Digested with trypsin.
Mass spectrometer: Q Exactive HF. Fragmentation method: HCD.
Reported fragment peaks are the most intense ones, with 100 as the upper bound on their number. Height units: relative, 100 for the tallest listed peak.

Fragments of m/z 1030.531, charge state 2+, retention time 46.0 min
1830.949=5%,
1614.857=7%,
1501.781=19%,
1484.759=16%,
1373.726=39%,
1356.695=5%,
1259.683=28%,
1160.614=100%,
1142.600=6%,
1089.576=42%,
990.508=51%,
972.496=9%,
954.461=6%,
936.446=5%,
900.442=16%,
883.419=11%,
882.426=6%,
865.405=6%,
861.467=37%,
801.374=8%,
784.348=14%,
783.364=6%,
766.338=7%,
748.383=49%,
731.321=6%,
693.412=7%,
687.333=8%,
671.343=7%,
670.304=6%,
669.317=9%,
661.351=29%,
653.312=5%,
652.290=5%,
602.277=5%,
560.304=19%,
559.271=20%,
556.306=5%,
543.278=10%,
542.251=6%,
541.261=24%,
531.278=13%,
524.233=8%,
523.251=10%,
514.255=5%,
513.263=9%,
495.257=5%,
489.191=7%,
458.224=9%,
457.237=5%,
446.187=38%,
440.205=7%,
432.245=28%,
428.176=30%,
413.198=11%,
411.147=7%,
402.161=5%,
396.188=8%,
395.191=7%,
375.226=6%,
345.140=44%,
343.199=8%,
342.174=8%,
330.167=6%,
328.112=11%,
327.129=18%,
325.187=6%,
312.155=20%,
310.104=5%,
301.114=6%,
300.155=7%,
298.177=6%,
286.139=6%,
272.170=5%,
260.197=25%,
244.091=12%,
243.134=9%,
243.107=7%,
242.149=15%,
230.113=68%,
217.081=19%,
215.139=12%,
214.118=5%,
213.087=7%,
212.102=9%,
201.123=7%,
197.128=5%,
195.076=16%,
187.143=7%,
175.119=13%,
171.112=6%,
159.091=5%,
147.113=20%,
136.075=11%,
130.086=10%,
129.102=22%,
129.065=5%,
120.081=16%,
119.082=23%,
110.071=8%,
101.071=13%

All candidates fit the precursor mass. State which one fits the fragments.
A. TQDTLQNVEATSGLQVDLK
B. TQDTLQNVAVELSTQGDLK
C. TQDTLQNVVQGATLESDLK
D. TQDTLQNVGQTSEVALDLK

B, peptide TQDTLQNVAVELSTQGDLK. Ion types: b and y; matched: 16 for A, 23 for B, 18 for C and 16 for D.

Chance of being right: 99%
Peak annotations:
m/z 101.071: Imm-Q
m/z 129.102: y1-H2O
m/z 130.086: y1-NH3
m/z 147.113: y1
m/z 171.112: internal VA
m/z 187.143: internal TL-CO
m/z 197.128: internal TL-H2O
m/z 201.123: internal LS
m/z 212.102: b2-H2O
m/z 213.087: b2-NH3
m/z 214.118: internal NV
m/z 215.139: internal TL
m/z 217.081: internal DT
m/z 230.113: b2
m/z 242.149: internal LQ
m/z 243.107: internal QN
m/z 243.134: internal EL
m/z 244.091: internal QD
m/z 260.197: y2
m/z 286.139: internal GDL
m/z 300.155: internal AVE
m/z 301.114: internal QGD
m/z 312.155: internal DTL-H2O
m/z 325.187: internal TLQ-H2O
m/z 327.129: b3-H2O
m/z 328.112: b3-NH3
m/z 330.167: internal DTL
m/z 342.174: internal QNV
m/z 343.199: internal TLQ
m/z 345.140: b3
m/z 375.226: y3
m/z 402.161: internal TQGD
m/z 428.176: b4-H2O
m/z 432.245: y4
m/z 446.187: b4
m/z 457.237: internal TLQN
m/z 458.224: internal QDTL
m/z 531.278: a5
m/z 541.261: b5-H2O
m/z 542.251: b5-NH3
m/z 543.278: y5-NH3
m/z 559.271: b5
m/z 560.304: y5
m/z 661.351: y6
m/z 669.317: b6-H2O
m/z 670.304: b6-NH3
m/z 687.333: b6
m/z 748.383: y7
m/z 783.364: b7-H2O
m/z 784.348: b7-NH3
m/z 801.374: b7
m/z 861.467: y8
m/z 882.426: b8-H2O
m/z 883.419: b8-NH3
m/z 900.442: b8
m/z 954.461: b9-NH3
m/z 972.496: y9-H2O
m/z 990.508: y9
m/z 1089.576: y10
m/z 1142.600: y11-H2O
m/z 1160.614: y11
m/z 1259.683: y12
m/z 1356.695: y13-NH3
m/z 1373.726: y13
m/z 1484.759: y14-NH3
m/z 1501.781: y14
m/z 1614.857: y15
m/z 1830.949: y17